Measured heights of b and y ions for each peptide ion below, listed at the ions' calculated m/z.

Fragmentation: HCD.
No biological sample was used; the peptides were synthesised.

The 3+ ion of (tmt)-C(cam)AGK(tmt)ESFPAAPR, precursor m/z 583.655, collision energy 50
- 172.108 3.8 [y3^2]
- 175.119 100.0 [y1]
- 256.153 11.4 [y5^2]
- 272.172 55.7 [y2]
- 343.209 15.2 [y3]
- 390.201 62.0 [b1]
- 414.246 11.4 [y4]
- 438.262 27.9 [b4^2]
- 461.238 27.9 [b2]
- 502.784 40.5 [b5^2]
- 511.299 51.9 [y5]
- 518.259 24.0 [b3]
- 546.300 57.0 [b6^2]
- 619.834 17.7 [b7^2]
- 658.367 12.7 [y6]
- 668.360 6.3 [b8^2]
- 745.399 26.6 [y7]
- 874.442 8.9 [y8]

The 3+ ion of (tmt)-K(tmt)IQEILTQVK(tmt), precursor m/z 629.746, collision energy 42
- 294.218 11.0 [b1^2]
- 350.760 9.0 [b2^2]
- 376.276 40.0 [y1]
- 414.789 29.0 [b3^2]
- 465.813 19.0 [y6^2]
- 475.344 27.0 [y2]
- 479.310 100.0 [b4^2]
- 535.852 38.0 [b5^2]
- 587.428 10.0 [b1]
- 592.394 20.0 [b6^2]
- 603.403 15.0 [y3]
- 642.918 7.0 [b7^2]
- 700.512 3.0 [b2]
- 704.450 24.0 [y4]
- 706.948 4.0 [b8^2]
- 817.534 11.0 [y5]
- 828.571 3.0 [b3]
- 930.619 5.0 [y6]
- 957.613 10.0 [b4]
- 1059.661 2.0 [y7]
- 1070.697 4.0 [b5]
- 1183.781 3.0 [b6]
- 1187.720 1.0 [y8]
- 1284.829 1.0 [b7]
- 1300.804 1.0 [y9]

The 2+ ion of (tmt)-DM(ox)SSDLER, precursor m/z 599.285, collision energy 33
- 175.119 64.0 [y1]
- 304.162 6.0 [y2]
- 345.197 22.0 [b1]
- 417.246 100.0 [y3]
- 492.233 4.0 [b2]
- 532.273 9.0 [y4]
- 579.265 4.0 [b3]
- 619.305 10.0 [y5]
- 666.297 3.0 [b4]
- 706.337 7.0 [y6]
- 781.324 51.0 [b5]
- 853.372 7.0 [y7]
- 894.408 13.0 [b6]
- 1023.450 17.0 [b7]